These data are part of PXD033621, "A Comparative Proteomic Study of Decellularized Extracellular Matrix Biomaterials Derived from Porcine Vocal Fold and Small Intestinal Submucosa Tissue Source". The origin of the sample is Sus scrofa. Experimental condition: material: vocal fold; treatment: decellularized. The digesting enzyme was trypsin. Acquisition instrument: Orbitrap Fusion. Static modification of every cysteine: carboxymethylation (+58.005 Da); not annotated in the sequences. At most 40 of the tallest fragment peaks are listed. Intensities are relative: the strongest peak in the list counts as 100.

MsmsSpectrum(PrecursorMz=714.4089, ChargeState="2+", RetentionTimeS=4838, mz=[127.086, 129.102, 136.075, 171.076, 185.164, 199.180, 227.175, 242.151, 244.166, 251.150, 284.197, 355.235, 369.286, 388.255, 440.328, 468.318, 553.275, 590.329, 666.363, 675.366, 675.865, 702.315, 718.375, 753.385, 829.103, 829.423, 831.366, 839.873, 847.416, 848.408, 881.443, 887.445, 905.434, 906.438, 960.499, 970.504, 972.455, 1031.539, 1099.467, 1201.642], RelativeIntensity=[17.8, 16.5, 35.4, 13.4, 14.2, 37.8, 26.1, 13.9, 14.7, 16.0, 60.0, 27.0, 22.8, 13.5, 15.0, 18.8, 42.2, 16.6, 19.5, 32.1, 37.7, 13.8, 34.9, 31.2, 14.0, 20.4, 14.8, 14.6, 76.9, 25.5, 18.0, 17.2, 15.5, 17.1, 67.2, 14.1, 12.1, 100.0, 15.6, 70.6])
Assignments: y1-H2O at 129.102, a2 at 199.180, b2 at 227.175, int. GLA at 242.151, b3 at 284.197, int. LGLA at 355.235, y4 at 388.255, b5 at 468.318, y7 at 718.375, y8 at 847.416, y9 at 960.499, y10 at 1031.539, y12 at 1201.642
Top hit: ILGLAIESQDAGIK
Confidence: confident, 99%
Intensity explained: 51%; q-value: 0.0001; Source protein: Synaptosomal-associated protein (SNAP23, A0A287AHK8); Neutral mass: 1426.803 Da